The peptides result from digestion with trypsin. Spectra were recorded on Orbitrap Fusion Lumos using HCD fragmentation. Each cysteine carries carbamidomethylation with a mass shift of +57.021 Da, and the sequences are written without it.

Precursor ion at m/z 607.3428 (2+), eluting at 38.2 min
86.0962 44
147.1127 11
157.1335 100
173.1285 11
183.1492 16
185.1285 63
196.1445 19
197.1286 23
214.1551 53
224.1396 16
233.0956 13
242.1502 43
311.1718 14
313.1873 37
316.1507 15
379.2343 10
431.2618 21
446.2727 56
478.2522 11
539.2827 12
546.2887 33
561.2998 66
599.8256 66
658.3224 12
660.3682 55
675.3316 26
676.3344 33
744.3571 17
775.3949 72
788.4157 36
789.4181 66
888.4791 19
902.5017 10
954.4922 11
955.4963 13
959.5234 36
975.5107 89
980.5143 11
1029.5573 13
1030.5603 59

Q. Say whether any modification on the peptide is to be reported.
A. Yes, report deamidation on N8.

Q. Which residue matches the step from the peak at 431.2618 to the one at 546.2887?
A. Spacing 115.0269 -> asparagine (N) with deamidation, residue mass 115.0269.

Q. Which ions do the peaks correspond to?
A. {"147.1127": "y1", "431.2618": "y4", "546.2887": "y5", "675.3316": "y6", "788.4157": "y7", "1029.5573": "y10", "185.1285": "b2", "313.1873": "b4", "954.4922": "b10", "157.1335": "a2", "242.1502": "internal IAG", "86.0962": "immonium L/I", "955.4963": "b10 M+1"}

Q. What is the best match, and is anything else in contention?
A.
1) AIAGILEN[+0.9840]GNLK (prob. 0.95)

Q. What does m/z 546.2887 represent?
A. The peak at m/z 546.2887 belongs to y5, i.e. the last 5 residues (NGNLK), charge 1+.

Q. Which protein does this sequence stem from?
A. DUF4840 domain-containing protein (CLI71_02015, A0A2A6EIA7), residues 91 to 102; number of other genes with the same peptide: 10.